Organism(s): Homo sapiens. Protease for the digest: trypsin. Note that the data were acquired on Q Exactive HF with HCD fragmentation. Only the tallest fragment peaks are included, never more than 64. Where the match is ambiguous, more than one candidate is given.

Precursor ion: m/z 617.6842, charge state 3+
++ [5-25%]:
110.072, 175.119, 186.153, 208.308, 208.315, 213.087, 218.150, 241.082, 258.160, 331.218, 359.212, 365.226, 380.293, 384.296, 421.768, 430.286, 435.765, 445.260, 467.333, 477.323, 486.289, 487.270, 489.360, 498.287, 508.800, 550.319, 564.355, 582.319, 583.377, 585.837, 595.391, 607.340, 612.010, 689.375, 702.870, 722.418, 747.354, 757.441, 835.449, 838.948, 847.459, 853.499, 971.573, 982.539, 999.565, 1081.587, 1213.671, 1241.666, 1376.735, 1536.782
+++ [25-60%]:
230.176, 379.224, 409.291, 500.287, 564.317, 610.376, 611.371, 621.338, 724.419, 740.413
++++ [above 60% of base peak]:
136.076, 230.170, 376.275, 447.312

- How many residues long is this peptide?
  Residues: 11.

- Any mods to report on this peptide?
  Yes. To report: a TMT 6/10/11-plex tag on the N-terminus and a TMT 6/10/11-plex tag on K11.

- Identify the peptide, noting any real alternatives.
  [+229.1629]-ERIEIEQNYAK[+229.1629] - confident, 99%

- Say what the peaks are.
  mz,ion
230.170,intact tag
447.312,y2
376.275,y1
136.076,Imm-Y
740.413,b4-NH3
379.224,b4 2+
621.338,b8 2+
500.287,b6 2+
610.376,y3
564.317,b7 2+
611.371,b3-NH3
724.419,y4
757.441,b4
999.565,b6
258.160,b2 2+
498.287,b2-NH3
853.499,b5-NH3
982.539,b6-NH3
971.573,a6
1241.666,b8
835.449,y5-NH3
1213.671,a8
430.286,y2-NH3
435.765,b5 2+
359.212,b1
612.010,precursor-NH3 3+
331.218,a1
702.870,b9 2+